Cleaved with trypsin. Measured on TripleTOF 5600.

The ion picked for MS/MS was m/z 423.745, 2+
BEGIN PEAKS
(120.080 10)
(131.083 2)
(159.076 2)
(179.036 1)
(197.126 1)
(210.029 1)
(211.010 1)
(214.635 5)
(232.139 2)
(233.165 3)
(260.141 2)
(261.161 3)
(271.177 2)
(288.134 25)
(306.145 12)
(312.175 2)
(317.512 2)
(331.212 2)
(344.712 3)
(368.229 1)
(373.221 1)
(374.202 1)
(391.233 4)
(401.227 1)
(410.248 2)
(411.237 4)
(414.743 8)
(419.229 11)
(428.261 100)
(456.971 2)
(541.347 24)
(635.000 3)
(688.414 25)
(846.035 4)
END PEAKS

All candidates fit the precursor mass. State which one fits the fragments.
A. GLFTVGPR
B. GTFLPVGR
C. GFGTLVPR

The answer is B, GTFLPVGR. Compare the matched b and y ions: 3 for A, 11 for B and 0 for C.

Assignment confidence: near certain
Annotation: 120.080 imm F; 131.083 a(2); 159.076 b(2); 214.635 y(4) 2+; 232.139 y(2); 233.165 internal FL-CO; 261.161 internal FL; 271.177 y(5) 2+; 288.134 b(3)-H2O; 306.145 b(3); 331.212 y(3); 344.712 y(6) 2+; 391.233 a(4); 410.248 y(4)-H2O; 411.237 y(4)-NH3; 414.743 precursor-H2O 2+; 419.229 b(4); 428.261 y(4); 541.347 y(5); 688.414 y(6)